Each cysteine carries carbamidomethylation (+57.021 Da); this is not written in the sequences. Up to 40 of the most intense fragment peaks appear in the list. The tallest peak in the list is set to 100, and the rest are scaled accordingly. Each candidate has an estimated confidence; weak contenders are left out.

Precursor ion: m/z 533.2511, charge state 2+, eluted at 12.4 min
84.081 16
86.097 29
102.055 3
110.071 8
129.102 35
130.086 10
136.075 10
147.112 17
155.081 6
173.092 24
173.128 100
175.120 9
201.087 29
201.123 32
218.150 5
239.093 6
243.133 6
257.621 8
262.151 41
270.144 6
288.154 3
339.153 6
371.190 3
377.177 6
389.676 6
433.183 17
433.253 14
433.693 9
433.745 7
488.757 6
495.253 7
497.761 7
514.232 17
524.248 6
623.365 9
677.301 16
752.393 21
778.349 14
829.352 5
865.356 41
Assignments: 175.120 -> y1 +R, 262.151 -> y2 +S, 377.177 -> y3 +D, 514.232 -> y4 +H, 257.621 -> y4++, 677.301 -> y5 +Y, 339.153 -> y5++, 778.349 -> y6 +T, 389.676 -> y6++, 201.123 -> b2 +SL, 288.154 -> b3 +S, 270.144 -> b3-H2O, 371.190 -> b4-H2O, 173.128 -> a2, 524.248 -> precursor-H2O++, 86.097 -> imm. L/I, 110.071 -> imm. H, 136.075 -> imm. Y
Top candidate: SLSTYHDSR
Chance of being right: 99%
Modifications: none
Molecular formula: C44H68N14O17
Monoisotopic mass: 1064.4887 Da
Precursor error: -1.0 ppm
Explained intensity: 52%
Protein's organism: Nasonia vitripennis

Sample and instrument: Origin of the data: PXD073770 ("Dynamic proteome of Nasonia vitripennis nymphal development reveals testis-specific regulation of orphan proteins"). The biological source of the sample is Nasonia vitripennis. Proteolytic enzyme: trypsin. Mass spectrometer: Q Exactive HF.